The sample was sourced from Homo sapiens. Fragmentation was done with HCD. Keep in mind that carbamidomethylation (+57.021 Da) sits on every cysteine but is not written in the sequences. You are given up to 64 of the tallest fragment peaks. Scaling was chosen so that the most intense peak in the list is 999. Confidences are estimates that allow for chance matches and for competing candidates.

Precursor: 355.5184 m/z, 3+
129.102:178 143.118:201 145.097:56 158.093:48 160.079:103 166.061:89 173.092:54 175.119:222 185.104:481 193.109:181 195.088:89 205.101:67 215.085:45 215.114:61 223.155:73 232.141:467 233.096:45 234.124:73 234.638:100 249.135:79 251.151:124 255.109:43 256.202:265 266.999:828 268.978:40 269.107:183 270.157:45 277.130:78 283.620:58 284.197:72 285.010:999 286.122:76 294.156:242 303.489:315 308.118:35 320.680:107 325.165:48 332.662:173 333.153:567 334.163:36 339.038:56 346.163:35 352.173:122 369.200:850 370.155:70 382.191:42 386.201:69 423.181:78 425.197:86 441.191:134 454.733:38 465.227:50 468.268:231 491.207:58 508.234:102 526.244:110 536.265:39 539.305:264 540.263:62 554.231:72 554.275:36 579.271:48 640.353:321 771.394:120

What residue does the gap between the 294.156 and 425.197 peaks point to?
Observed difference: 131.041. Matching residue: methionine (M). Residue mass: 131.040.

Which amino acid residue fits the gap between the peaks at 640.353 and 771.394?
Measured gap 131.041 versus residue mass 131.040: a match to methionine (M).

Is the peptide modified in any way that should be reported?
Yes (carbamylation on the N-terminus).

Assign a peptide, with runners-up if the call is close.
(+43.01)-LHMTAVHGR (99%)

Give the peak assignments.
175.119 [y1] | 232.141 [y2] | 369.200 [y3] | 185.104 [y3^2] | 468.268 [y4] | 234.638 [y4^2] | 539.305 [y5] | 270.157 [y5^2] | 640.353 [y6] | 320.680 [y6^2] | 771.394 [y7] | 386.201 [y7^2] | 454.733 [y8^2] | 303.489 [y8^3] | 294.156 [b2] | 425.197 [b3] | 526.244 [b4] | 158.093 [y1-NH3] | 215.114 [y2-NH3] | 352.173 [y3-NH3] | 508.234 [b4-H2O] | 579.271 [b5-H2O] | 129.102 [a1] | 145.097 [internal TA-CO] | 173.092 [internal TA] | 195.088 [internal HG] | 205.101 [internal MT-CO] | 215.085 [internal MT-H2O] | 233.096 [internal MT] | 269.107 [internal HM] | 370.155 [internal HMT] | 441.191 [internal HMTA]